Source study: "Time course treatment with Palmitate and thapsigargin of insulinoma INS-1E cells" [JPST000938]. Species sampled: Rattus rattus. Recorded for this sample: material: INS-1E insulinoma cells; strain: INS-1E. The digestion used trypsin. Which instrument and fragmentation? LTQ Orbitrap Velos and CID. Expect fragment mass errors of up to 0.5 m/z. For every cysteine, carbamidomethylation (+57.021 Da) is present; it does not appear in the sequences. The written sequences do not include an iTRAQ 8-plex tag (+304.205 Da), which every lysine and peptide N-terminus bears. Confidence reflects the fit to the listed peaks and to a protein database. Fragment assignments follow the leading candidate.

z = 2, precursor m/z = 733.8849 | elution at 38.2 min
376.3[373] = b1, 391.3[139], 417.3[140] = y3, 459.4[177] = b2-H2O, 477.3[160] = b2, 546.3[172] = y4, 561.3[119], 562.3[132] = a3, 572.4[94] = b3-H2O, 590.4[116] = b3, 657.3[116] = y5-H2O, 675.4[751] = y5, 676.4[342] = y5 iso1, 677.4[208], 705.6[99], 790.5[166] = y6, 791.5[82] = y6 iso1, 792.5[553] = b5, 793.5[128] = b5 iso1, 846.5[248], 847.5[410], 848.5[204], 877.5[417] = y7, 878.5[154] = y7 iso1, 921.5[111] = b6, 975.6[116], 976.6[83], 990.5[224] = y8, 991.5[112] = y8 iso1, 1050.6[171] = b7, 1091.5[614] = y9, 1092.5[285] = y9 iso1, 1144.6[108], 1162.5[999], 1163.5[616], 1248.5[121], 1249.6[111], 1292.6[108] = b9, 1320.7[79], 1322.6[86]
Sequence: ATISDEEIER, probability 99%
PTMs: only the fixed ones; Molecular formula: C54[13C]7H103N16[15N]O24; Intensity explained: 60%; Backbone bonds with an ion: 8 of 9; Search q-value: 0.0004; Residues whose order the peaks leave open: I8-E9